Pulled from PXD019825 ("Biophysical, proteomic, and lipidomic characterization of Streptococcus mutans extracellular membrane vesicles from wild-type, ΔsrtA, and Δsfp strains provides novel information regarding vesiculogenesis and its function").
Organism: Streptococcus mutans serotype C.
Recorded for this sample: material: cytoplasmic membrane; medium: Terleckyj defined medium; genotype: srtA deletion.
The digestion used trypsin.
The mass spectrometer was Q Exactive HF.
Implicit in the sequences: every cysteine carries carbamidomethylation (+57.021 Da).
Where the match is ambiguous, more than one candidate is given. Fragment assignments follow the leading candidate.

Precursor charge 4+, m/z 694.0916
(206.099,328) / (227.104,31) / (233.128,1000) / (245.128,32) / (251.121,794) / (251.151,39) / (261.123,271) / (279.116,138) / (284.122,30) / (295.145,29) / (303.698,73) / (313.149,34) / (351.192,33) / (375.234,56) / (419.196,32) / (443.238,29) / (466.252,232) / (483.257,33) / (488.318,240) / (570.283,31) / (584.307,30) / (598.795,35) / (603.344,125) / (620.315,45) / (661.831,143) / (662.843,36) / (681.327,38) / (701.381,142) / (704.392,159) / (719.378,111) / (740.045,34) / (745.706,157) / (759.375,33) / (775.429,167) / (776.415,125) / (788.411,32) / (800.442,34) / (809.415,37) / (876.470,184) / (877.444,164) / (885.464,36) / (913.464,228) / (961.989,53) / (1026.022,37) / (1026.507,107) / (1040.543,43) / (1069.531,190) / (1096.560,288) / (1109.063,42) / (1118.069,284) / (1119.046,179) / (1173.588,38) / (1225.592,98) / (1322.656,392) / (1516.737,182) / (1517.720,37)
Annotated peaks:
ion	m/z
y(3)	375.23
y(4)	488.32
y(5)	603.34
y(6)	704.39
y(7)	775.43
y(8)	876.47
y(10)	1096.56
y(11)	1225.59
y(12)	1322.66
y(12)^2	661.83
y(14)	1516.74
y(18)^2	961.99
y(20)^2	1026.02
y(21)^2	1069.53
y(22)^2	1118.07
y(22)^3	745.71
b(2)	279.12
y(22)-H2O^2	1109.06
a(2)	251.12
int(PE)	227.10
int(PY-CO)	233.13
int(FP)	245.13
int(LH)	251.15
int(PY)	261.12
int(PEG)	284.12
int(PSGA)	313.15
int(PSGAGL)	483.26
Putative IDs:
1. MFPYPSGAGLHVGHPEGYTATDILSR - near certain, 99%
Molecular formula: C125H185N33O37S
Error: +1.6 ppm
Bonds covered: 15 of 25
Source protein: Leucine--tRNA ligase (leuS, Q8DS85)
Termini: one end was not made by the enzyme